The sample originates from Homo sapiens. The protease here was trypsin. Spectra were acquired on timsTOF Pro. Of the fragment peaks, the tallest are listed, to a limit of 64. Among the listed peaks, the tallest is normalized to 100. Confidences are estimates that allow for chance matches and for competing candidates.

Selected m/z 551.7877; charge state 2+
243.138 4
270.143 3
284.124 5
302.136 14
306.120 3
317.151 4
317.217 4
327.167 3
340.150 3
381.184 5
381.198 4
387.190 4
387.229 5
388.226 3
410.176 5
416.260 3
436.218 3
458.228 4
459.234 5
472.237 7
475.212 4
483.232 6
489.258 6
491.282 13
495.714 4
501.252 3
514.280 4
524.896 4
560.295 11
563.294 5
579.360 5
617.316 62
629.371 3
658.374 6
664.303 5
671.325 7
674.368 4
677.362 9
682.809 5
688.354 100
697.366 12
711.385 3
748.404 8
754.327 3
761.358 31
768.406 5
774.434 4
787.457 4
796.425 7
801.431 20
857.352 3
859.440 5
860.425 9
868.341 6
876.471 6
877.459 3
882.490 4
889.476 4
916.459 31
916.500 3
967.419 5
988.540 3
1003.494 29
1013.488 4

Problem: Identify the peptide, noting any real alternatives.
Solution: VSDIAGAWQR
Confidence: 99%

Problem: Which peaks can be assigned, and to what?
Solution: 489.258: y3 | 560.295: y4 | 617.316: y5 | 688.354: y6 | 801.431: y7 | 916.459: y8 | 1003.494: y9 | 302.136: b3 | 671.325: y6-NH3 | 284.124: b3-H2O | 387.190: int. SDIA

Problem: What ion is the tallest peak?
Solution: m/z: 688.354 | Ion: y6 | Description: the last 6 residues (AGAWQR), charge 1+

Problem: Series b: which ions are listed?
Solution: b3.

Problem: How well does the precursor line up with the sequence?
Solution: The deviation from the calculated m/z of 551.7856 is +3.8 ppm.

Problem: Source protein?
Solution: Alpha-actinin-2 (ACTN2, P35609), residues 368 to 377.